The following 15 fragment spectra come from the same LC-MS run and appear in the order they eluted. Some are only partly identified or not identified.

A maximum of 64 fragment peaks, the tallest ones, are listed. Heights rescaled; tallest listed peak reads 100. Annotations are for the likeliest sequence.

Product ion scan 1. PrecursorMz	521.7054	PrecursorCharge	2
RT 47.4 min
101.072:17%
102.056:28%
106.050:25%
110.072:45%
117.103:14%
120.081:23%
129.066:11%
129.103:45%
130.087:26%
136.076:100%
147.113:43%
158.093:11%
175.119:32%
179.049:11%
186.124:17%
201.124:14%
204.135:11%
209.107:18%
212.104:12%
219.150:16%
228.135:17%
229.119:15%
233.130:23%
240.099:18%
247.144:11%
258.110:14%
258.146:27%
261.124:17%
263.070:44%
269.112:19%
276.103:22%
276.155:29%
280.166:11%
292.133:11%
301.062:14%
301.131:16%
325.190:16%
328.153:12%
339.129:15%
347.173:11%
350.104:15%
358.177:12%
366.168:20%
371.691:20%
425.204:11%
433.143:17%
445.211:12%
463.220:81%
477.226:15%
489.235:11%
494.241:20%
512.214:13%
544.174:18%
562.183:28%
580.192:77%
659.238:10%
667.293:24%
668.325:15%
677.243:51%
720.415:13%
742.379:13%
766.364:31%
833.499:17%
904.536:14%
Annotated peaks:
- 106.05: y1+
- 269.11: y2+
- 366.17: y3+
- 463.22: y4+
- 263.07: b2+
- 350.10: b3+
- 580.19: b5+
- 677.24: b6+
- 445.21: y4-H2O+
- 433.14: b4-H2O+
- 562.18: b5-H2O+
- 659.24: b6-H2O+
- 328.15: TEP internal
- 358.18: PPY internal
- 425.20: TEPP internal
- 102.06: imm(E)
- 136.08: imm(Y)
Sequences that fit:
* M[Oxidation]DSTEPPYS (99%)
Error: +0.1 ppm
Peptide ends: one end was not made by the enzyme

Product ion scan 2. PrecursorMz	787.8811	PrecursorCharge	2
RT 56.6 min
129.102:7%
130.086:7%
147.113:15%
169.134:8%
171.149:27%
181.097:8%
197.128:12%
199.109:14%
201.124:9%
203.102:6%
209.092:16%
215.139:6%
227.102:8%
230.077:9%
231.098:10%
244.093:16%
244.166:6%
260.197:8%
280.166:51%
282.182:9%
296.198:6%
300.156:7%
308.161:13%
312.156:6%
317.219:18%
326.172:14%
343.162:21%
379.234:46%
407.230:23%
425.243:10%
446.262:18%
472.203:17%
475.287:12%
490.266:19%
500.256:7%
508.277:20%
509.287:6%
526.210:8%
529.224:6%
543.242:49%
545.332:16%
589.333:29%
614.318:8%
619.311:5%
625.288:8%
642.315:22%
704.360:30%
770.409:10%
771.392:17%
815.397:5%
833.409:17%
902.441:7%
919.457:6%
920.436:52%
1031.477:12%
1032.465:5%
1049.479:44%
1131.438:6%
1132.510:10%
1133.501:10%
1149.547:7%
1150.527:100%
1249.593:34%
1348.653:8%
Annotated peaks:
- 147.11: y1+
- 260.20: y2+
- 475.29: y4+
- 589.33: y5+
- 704.36: y6+
- 833.41: y7+
- 920.44: y8+
- 1049.48: y9+
- 1150.53: y10+
- 1249.59: y11+
- 1348.65: y12+
- 227.10: b2+
- 326.17: b3+
- 425.24: b4+
- 129.10: y1-H2O+
- 130.09: y1-NH3+
- 815.40: y7-H2O+
- 1031.48: y9-H2O+
- 1132.51: y10-H2O+
- 1133.50: y10-NH3+
- 209.09: b2-H2O+
- 308.16: b3-H2O+
- 407.23: b4-H2O+
- 508.28: b5-H2O+
- 199.11: a2+
- 169.13: PV-CO internal
- 197.13: PV internal
- 201.12: VT internal
- 203.10: TE-CO internal
- 230.08: N[Deamidated]N internal
- 231.10: TE internal
- 296.20: PVV internal
Sequences that fit:
* EPVVTESEN[Deamidated]NSQIK (95%)
* EPVVTESENN[Deamidated]SQIK (5%)
The doubt is over which residue is modified.
Error: +0.3 ppm

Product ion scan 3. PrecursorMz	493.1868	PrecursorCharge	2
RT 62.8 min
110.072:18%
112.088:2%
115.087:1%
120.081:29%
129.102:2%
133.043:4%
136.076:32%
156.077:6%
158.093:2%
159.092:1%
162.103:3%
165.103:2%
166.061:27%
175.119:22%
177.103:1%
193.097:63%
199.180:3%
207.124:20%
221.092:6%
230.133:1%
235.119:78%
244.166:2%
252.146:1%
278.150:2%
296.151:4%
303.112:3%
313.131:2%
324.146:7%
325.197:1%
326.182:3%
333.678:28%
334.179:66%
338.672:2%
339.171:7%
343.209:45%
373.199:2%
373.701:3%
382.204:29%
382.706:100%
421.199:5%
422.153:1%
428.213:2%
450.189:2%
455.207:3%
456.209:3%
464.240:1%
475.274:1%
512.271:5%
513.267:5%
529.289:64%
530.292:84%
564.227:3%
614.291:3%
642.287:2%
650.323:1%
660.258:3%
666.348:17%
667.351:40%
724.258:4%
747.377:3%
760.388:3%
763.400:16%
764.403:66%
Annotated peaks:
- 156.08: y1+
- 303.11: y2+
- 450.19: y3+
- 564.23: y4+
- 724.26: y5+
- 422.15: b4+
- 660.26: y5-CH4SO+
- 110.07: imm(H)
- 120.08: imm(F)
- 133.04: imm(C(cam))
Sequences that fit:
* GGFC[Carbamidomethyl]NFM[Oxidation]H (70%)
* something unlisted (30%)

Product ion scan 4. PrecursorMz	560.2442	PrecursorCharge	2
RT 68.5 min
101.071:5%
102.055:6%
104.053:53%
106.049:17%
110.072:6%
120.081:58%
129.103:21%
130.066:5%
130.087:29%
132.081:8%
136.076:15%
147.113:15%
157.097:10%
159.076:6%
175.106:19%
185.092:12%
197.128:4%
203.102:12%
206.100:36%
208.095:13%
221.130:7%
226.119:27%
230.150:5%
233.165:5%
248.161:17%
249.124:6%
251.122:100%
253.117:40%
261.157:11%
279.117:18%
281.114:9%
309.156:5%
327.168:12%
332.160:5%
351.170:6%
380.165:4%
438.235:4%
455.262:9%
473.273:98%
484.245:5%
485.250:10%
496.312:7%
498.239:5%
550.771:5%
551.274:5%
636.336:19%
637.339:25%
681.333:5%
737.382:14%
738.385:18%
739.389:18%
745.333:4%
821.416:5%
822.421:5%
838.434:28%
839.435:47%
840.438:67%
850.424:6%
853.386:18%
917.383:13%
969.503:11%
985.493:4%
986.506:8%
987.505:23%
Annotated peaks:
- 147.11: y1+
- 351.17: y3+
- 498.24: y4+
- 745.33: y6+
- 917.38: y8+
- 203.10: b2+
- 129.10: y1-H2O+
- 130.09: y1-NH3+
- 230.15: y2-CH4SO+
- 681.33: y6-CH4SO+
- 853.39: y8-CH4SO+
- 185.09: b2-H2O+
- 175.11: a2+
- 104.05: imm(M)
- 120.08: imm(F)
Sequences that fit:
* TTGDGW[Trp->Kynurenin]FGM[Oxidation]K (65%)
* something unlisted (35%)

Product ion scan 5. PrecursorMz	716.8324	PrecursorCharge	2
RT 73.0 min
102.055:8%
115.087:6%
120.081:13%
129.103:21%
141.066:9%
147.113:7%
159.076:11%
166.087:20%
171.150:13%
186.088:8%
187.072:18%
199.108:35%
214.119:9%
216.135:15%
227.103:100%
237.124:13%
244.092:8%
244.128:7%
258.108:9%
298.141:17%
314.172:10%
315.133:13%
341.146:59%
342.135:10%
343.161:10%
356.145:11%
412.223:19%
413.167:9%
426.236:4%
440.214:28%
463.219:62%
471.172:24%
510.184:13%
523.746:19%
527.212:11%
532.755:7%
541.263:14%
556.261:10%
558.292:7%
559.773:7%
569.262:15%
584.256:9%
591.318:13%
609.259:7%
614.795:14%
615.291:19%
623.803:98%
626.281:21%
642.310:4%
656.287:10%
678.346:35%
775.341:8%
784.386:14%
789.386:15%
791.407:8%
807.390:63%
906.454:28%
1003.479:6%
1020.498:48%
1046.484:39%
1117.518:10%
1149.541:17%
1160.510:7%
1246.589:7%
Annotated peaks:
- 166.09: y1+
- 237.12: y2+
- 463.22: y4+
- 591.32: y5+
- 678.35: y6+
- 807.39: y7+
- 906.45: y8+
- 1020.50: y9+
- 1149.54: y10+
- 1246.59: y11+
- 623.80: y11++
- 187.07: b2+
- 413.17: b4+
- 527.21: b5+
- 626.28: b6+
- 789.39: y7-H2O+
- 1003.48: y9-NH3+
- 614.80: y11-H2O++
- 615.29: y11-NH3++
- 510.18: b5-NH3+
- 159.08: a2+
- 199.11: PE-CO internal
- 214.12: NV internal
- 216.14: SK internal
- 227.10: PE internal
- 244.09: EN internal
- 298.14: PEA internal
- 341.15: PEN internal
- 343.16: ENV internal
- 426.24: KPEA internal
- 440.21: PENV internal
- 656.29: PENVES internal
- 102.06: imm(E)
- 120.08: imm(F)
Sequences that fit:
* ADPENVESKPEAF (99%)
Error: -1.1 ppm
Peptide ends: one end was not made by the enzyme

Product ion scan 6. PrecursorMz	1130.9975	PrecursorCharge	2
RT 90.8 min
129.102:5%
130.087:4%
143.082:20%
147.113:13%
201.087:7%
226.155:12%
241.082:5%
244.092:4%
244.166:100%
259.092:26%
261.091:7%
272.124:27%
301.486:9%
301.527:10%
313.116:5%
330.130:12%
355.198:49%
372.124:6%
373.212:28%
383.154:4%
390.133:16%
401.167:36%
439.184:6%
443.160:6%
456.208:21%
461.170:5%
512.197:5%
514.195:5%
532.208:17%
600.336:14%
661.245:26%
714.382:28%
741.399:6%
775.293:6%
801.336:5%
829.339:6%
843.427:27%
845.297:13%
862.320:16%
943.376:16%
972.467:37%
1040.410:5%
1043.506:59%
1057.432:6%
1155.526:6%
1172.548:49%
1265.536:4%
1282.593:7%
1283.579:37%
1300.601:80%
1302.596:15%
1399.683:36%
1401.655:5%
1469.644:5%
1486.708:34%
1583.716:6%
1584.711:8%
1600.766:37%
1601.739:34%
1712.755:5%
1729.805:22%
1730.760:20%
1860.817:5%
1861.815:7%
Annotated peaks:
- 147.11: y1+
- 244.17: y2+
- 373.21: y3+
- 600.34: y5+
- 714.38: y6+
- 843.43: y7+
- 972.47: y8+
- 1043.51: y9+
- 1172.55: y10+
- 1300.60: y11+
- 1399.68: y12+
- 1486.71: y13+
- 1600.77: y14+
- 1729.81: y15+
- 1860.82: y16+
- 143.08: b2+
- 272.12: b3+
- 401.17: b4+
- 532.21: b5+
- 661.25: b6+
- 775.29: b7+
- 862.32: b8+
- 129.10: y1-H2O+
- 130.09: y1-NH3+
- 226.16: y2-H2O+
- 355.20: y3-H2O+
- 1155.53: y10-NH3+
- 1282.59: y11-H2O+
- 1283.58: y11-NH3+
- 1583.72: y14-NH3+
- 1712.76: y15-NH3+
- 383.15: b4-H2O+
- 514.20: b5-H2O+
- 845.30: b8-NH3+
- 943.38: b9-H2O+
- 201.09: AE internal
- 241.08: EE-H2O internal
- 244.09: EN internal
- 259.09: EE internal
- 261.09: EM internal
- 330.13: AEE internal
- 372.12: EEM-H2O internal
- 390.13: EEM internal
- 461.17: AEEM internal
- 1584.71: y14-NH3+ 13C
- 1861.82: y16+ 13C
Sequences that fit:
* AAEEMENSVQEAEENNIEPK (99%)
Error: +0.1 ppm
Peptide ends: one end was not made by the enzyme

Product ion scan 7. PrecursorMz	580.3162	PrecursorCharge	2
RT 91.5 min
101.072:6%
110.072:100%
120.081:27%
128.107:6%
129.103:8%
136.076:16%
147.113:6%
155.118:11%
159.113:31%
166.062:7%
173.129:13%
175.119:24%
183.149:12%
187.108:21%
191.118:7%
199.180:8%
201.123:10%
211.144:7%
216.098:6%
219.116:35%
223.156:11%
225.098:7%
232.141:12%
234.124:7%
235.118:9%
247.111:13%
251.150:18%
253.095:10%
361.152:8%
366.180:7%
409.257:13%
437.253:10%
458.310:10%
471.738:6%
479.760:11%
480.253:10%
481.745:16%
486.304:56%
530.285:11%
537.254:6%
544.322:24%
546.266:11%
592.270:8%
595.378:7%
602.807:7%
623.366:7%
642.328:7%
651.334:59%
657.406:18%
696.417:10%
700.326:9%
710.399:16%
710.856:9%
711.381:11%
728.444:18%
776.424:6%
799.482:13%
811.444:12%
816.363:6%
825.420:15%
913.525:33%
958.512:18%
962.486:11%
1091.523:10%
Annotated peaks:
- 175.12: y1+
- 458.31: y4+
- 696.42: y6+
- 811.44: y7+
- 958.51: y8+
- 479.76: y8++
- 530.29: y9++
- 201.12: b2+
- 173.13: a2+
- 110.07: imm(H)
- 120.08: imm(F)
Sequences that fit:
* VTFDTHALVR at M+1 (95%)

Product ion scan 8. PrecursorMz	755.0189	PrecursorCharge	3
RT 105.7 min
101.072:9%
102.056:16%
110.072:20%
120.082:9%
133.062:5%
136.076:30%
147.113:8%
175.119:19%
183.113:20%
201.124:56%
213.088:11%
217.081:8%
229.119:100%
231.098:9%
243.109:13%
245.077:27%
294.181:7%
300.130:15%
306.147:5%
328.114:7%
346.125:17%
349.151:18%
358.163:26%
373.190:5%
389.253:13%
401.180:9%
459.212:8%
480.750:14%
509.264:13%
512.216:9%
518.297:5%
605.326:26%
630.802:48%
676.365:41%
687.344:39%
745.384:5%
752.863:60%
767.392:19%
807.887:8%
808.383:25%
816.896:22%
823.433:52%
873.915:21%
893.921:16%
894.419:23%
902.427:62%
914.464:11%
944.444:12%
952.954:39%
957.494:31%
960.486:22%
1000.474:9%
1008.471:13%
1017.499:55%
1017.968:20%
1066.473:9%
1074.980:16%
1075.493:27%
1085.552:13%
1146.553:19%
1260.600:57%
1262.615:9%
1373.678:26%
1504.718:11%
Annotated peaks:
- 175.12: y1+
- 389.25: y3+
- 518.30: y4+
- 605.33: y5+
- 676.37: y6+
- 823.43: y7+
- 960.49: y8+
- 480.75: y8++
- 1017.50: y9+
- 509.26: y9++
- 1146.55: y10+
- 1260.60: y11+
- 630.80: y11++
- 1373.68: y12+
- 687.34: y12++
- 1504.72: y13+
- 752.86: y13++
- 816.90: y14++
- 873.92: y15++
- 902.43: y16++
- 952.95: y17++
- 1074.98: y19++
- 229.12: b2+
- 358.16: b3+
- 459.21: b4+
- 1000.47: y9-NH3+
- 807.89: y14-H2O++
- 808.38: y14-NH3++
- 893.92: y16-NH3++
- 944.44: y17-NH3++
- 1008.47: y18-H2O++
- 1066.47: y19-NH3++
- 201.12: a2+
- 213.09: ET-H2O internal
- 217.08: SE internal
- 231.10: ET internal
- 243.11: NQ internal
- 245.08: DE internal
- 300.13: GNQ internal
- 306.15: FAS internal
- 328.11: DET-H2O internal
- 346.13: DET internal
- 373.19: QMI internal
- 401.18: TGNQ internal
- 101.07: imm(Q)
- 102.06: imm(E)
- 110.07: imm(H)
- 120.08: imm(F)
- 894.42: y16-NH3++ 13C
Sequences that fit:
* LDETGNQMINEGHFASETIR at M+1 (99%)

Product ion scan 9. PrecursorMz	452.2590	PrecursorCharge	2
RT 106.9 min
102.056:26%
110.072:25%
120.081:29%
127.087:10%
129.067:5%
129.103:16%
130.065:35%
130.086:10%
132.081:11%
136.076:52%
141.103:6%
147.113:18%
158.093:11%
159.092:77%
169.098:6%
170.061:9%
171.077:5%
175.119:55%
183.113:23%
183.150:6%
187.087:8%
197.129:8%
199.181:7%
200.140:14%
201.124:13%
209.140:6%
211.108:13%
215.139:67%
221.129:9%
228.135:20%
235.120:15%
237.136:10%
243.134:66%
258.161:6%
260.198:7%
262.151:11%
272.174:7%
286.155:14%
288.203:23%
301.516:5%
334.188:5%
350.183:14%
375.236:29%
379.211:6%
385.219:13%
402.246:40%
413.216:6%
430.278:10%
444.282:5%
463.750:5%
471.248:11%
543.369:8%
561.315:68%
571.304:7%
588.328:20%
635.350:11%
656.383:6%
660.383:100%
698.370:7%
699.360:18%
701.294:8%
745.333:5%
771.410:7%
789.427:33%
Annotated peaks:
- 175.12: y1+
- 262.15: y2+
- 375.24: y3+
- 561.32: y4+
- 660.38: y5+
- 789.43: y6+
- 243.13: b2+
- 158.09: y1-NH3+
- 771.41: y6-H2O+
- 215.14: a2+
- 183.11: LS-H2O internal
- 201.12: LS internal
- 258.16: VW-CO internal
- 286.16: VW internal
- 102.06: imm(E)
- 159.09: imm(W)
Sequences that fit:
* LEVWLSR at M+1 (50%)
* LEVWISR at M+1 (50%)
I/L variants: identical fragment masses.

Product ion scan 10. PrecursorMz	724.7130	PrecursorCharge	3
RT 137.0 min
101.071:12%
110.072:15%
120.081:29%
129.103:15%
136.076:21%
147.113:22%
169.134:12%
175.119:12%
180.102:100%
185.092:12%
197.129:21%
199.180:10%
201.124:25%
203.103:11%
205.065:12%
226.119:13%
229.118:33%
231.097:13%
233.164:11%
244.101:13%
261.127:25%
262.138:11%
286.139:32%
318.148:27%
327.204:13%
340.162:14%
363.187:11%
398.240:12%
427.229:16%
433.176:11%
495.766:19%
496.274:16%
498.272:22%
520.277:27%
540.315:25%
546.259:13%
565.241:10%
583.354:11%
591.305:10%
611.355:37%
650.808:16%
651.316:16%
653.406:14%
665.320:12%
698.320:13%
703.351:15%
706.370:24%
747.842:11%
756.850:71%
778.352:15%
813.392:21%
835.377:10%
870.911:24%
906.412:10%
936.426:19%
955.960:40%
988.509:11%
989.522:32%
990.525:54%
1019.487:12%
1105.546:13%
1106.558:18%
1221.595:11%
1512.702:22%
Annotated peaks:
- 175.12: y1+
- 565.24: y4+
- 778.35: y6+
- 906.41: y7+
- 1019.49: y8+
- 201.12: b2+
- 101.07: imm(Q)
Sequences that fit:
* LSLTTPQNPSLLQNVDM[Oxidation]QR at M+1 (80%)
* something unlisted (20%)

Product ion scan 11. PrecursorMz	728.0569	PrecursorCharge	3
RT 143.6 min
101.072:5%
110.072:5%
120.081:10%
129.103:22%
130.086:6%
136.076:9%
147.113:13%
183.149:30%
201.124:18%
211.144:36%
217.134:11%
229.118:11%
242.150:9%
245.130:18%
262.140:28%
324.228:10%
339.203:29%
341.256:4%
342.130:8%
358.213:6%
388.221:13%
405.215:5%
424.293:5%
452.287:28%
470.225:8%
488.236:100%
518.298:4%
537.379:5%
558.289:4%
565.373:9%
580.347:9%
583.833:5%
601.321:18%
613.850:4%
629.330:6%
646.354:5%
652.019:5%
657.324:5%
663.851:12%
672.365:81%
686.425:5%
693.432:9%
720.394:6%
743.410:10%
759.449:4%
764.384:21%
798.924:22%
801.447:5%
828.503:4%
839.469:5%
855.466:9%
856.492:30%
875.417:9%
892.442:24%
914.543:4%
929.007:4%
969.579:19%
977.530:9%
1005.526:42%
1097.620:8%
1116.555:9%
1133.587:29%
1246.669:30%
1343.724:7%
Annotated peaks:
- 147.11: y1+
- 388.22: y4+
- 686.43: y6+
- 801.45: y7+
- 914.54: y8+
- 798.92: y14++
- 855.47: y15++
- 929.01: y16++
- 977.53: y17++
- 652.02: y17+++
- 229.12: b2+
- 129.10: y1-H2O+
- 130.09: y1-NH3+
- 201.12: a2+
- 110.07: imm(H)
- 120.08: imm(F)
- 136.08: imm(Y)
Sequences that fit:
* VEPFLPGHYEVLDLK[Carbamidomethyl]PSGK (75%)
* something unlisted (25%)

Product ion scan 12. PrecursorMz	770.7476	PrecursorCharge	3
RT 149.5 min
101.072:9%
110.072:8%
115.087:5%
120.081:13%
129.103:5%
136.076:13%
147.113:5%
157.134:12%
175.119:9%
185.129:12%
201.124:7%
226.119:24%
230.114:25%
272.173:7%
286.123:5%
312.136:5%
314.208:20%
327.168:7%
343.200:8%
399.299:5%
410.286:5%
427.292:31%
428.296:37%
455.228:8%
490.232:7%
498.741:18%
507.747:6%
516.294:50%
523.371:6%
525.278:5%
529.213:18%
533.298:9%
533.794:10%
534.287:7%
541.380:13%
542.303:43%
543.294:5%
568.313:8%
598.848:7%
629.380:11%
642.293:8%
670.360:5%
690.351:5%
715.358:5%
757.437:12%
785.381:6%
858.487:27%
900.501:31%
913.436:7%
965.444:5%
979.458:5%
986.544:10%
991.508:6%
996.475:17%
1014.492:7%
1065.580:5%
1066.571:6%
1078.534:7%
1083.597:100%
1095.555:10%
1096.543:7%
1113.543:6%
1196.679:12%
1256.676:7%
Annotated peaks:
- 175.12: y1+
- 272.17: y2+
- 516.29: y4+
- 629.38: y5+
- 757.44: y6+
- 858.49: y7+
- 986.54: y8+
- 1083.60: y9+
- 542.30: y9++
- 1196.68: y10+
- 598.85: y10++
- 185.13: b2+
- 785.38: b7+
- 913.44: b8+
- 1014.49: b9+
- 1065.58: y9-H2O+
- 1066.57: y9-NH3+
- 533.30: y9-H2O++
- 533.79: y9-NH3++
- 996.48: b9-H2O+
- 1095.56: b10-H2O+
- 157.13: a2+
- 201.12: TV internal
- 226.12: PQ internal
- 230.11: QT internal
- 314.21: TVL internal
- 327.17: PQT internal
- 343.20: TQI internal
- 455.23: PQTQ internal
- 568.31: PQTQI internal
- 101.07: imm(Q)
- 120.08: imm(F)
Sequences that fit:
* ALTEQNQQTVLPQTQIPFPR at M+1 (99%)

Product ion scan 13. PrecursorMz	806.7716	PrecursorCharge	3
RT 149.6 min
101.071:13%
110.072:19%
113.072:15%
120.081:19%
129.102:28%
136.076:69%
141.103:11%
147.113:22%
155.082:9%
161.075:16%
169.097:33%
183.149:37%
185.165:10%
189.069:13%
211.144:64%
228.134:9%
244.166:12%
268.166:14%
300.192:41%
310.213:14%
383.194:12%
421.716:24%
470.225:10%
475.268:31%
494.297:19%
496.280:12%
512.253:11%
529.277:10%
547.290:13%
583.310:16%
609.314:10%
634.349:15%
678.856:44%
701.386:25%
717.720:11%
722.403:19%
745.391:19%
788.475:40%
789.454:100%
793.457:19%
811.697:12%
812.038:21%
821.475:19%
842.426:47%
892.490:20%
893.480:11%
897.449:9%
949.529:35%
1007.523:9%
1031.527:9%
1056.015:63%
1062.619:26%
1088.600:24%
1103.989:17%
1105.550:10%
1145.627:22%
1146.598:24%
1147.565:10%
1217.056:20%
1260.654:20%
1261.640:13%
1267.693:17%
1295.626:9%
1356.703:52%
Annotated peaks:
- 147.11: y1+
- 701.39: y6+
- 1031.53: y9+
- 1356.70: y12+
- 678.86: y12++
- 717.72: y19+++
- 169.10: b2+
- 268.17: b3+
- 609.31: b6+
- 722.40: b7+
- 821.48: b8+
- 949.53: b9+
- 475.27: b9++
- 1062.62: b10+
- 129.10: y1-H2O+
- 141.10: a2+
- 101.07: imm(Q)
- 110.07: imm(H)
- 120.08: imm(F)
Sequences that fit:
* PAVHGFIVQLPLDSDKPINTEK (90%)
Error: -1.0 ppm
Peptide ends: one end was not made by the enzyme

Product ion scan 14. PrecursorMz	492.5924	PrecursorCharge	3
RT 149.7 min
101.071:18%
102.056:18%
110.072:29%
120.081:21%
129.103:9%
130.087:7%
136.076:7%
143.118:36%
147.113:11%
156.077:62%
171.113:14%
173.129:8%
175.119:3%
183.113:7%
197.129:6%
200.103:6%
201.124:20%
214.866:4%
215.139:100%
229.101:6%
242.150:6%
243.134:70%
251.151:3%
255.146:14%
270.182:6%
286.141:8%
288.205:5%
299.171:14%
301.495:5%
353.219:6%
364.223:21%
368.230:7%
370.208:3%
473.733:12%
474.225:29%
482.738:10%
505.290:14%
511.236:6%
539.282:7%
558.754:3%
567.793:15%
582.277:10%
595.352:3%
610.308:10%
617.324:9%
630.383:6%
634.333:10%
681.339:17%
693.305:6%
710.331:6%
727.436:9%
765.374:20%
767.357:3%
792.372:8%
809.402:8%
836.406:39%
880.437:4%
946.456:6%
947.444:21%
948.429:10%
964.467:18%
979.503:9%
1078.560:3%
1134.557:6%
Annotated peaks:
- 156.08: y1+
- 255.15: y2+
- 368.23: y3+
- 505.29: y4+
- 634.33: y5+
- 765.37: y6+
- 836.41: y7+
- 964.47: y8+
- 482.74: y8++
- 539.28: y9++
- 567.79: y10++
- 617.32: y11++
- 243.13: b2+
- 946.46: y8-H2O+
- 947.44: y8-NH3+
- 473.73: y8-H2O++
- 474.23: y8-NH3++
- 215.14: a2+
- 143.12: GI-CO internal
- 171.11: GI internal
- 200.10: QA internal
- 242.15: IQ internal
- 251.15: HL internal
- 270.18: VGI internal
- 286.14: EVG internal
- 299.17: GIQ internal
- 370.21: GIQA internal
- 511.24: MEHL internal
- 101.07: imm(Q)
- 102.06: imm(E)
- 110.07: imm(H)
Sequences that fit:
* LEVGIQAMEHLVH (99%)
Error: -3.3 ppm
Peptide ends: one end was not made by the enzyme

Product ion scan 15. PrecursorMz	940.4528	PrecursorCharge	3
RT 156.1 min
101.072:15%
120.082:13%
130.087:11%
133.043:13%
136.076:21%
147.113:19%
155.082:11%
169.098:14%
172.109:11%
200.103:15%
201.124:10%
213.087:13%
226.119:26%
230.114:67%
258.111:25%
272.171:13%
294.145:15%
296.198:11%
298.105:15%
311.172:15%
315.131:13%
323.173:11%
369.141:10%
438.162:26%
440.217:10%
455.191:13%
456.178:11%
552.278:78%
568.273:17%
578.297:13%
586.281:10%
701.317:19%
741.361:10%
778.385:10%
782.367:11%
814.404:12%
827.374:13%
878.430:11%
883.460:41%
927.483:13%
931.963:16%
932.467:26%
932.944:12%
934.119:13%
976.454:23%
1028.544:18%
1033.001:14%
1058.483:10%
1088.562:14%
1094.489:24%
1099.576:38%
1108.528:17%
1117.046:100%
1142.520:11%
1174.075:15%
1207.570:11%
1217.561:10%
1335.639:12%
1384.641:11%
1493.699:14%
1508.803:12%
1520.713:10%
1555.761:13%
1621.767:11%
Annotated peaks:
- 147.11: y1+
- 578.30: y5+
- 741.36: y6+
- 878.43: y7+
- 1094.49: y9+
- 1207.57: y10+
- 1335.64: y11+
- 1520.71: y13+
- 1621.77: y14+
- 932.94: y16++
- 976.45: y17++
- 1033.00: y18++
- 1117.05: y20++
- 200.10: b2+
- 315.13: b3+
- 586.28: b6+
- 130.09: y1-NH3+
- 1108.53: y20-NH3++
- 298.11: b3-NH3+
- 369.14: b4-NH3+
- 455.19: b5-H2O+
- 456.18: b5-NH3+
- 568.27: b6-H2O+
- 101.07: a1+
- 172.11: a2+
- 934.12: p-H2O+++
- 258.11: ADA internal
- 133.04: imm(C(cam))
- 136.08: imm(Y)
Sequences that fit:
* QADASLPALSGWTNAQISEHYSAC[Carbamidomethyl]IK at M+1 (99%)

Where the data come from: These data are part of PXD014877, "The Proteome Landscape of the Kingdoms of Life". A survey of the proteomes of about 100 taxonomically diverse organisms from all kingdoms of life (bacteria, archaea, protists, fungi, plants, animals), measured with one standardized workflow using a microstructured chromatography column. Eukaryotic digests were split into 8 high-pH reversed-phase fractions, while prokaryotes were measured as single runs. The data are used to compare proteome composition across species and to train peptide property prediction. Sample details: organism: Gallus gallus; fraction: high-pH fraction 7. Peptides were produced with trypsin as the protease. These are HCD spectra acquired on Q Exactive.